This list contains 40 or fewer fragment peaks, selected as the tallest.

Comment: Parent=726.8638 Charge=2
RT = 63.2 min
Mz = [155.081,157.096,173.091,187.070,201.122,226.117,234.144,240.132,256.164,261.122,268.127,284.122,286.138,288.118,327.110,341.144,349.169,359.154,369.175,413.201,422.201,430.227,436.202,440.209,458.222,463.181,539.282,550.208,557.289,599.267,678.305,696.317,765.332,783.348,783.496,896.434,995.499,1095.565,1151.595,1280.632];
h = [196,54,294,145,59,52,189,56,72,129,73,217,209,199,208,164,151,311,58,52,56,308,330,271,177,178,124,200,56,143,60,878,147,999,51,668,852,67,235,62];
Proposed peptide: ATEGVVISPYSDSK (secure)
Formula: C63H101N15O24; Theoretical neutral mass: 1451.7144 Da; Bond coverage: 11 of 13; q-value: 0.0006; Observed mass: 1451.713 Da
Peak assignments: 155.08 is b(2)-H2O; 157.10 is GV internal; 173.09 is b(2); 187.07 is EG internal; 201.12 is IS internal; 234.14 is y(2); 256.16 is GVV internal; 261.12 is PY internal; 268.13 is EGV-H2O internal; 284.12 is b(3)-H2O; 286.14 is EGV internal; 288.12 is TEG internal; 341.14 is b(4)-H2O; 349.17 is y(3); 359.15 is b(4); 430.23 is a(5); 436.20 is y(4); 440.21 is b(5)-H2O; 458.22 is b(5); 463.18 is PYSD internal; 539.28 is b(6)-H2O; 550.21 is PYSDS internal; 557.29 is b(6); 599.27 is y(5); 678.31 is y(6)-H2O; 696.32 is y(6); 765.33 is y(7)-H2O; 783.35 is y(7); 896.43 is y(8); 995.50 is y(9); 1151.60 is y(11); 1280.63 is y(12)

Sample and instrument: Protease: trypsin. The peptides were measured on Q Exactive.